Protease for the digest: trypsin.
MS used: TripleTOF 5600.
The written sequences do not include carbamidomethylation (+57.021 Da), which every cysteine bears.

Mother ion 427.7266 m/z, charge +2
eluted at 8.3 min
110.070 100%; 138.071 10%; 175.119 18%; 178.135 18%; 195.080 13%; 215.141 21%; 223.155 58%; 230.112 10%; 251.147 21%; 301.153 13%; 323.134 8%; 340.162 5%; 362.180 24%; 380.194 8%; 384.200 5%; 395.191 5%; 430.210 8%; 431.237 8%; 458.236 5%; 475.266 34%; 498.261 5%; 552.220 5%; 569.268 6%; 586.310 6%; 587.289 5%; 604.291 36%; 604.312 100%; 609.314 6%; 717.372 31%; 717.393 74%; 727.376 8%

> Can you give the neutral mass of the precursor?
853.439 Da, found by subtracting 1.00728 from the m/z and multiplying the difference by 2.

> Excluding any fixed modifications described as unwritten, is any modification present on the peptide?
No modification to report.

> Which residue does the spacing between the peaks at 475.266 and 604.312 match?
The interval measures 129.046 and matches glutamate (E), residue mass 129.043.

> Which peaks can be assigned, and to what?
immonium H (110.070) | y_1 (175.119) | a_2 (223.155) | b_2 (251.147) | TQA internal (301.153) | b_3-H2O (362.180) | b_3 (380.194) | y_4-NH3 (458.236) | y_4 (475.266) | y_5-NH3 (587.289) | y_5 (604.312) | y_6 (717.393)

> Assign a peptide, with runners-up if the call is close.
HLETQAR - secure

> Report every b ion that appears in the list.
b2 and b3.

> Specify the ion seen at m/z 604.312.
You are looking at y_5 at m/z 604.312, which corresponds to the last 5 residues (ETQAR), charge 1+.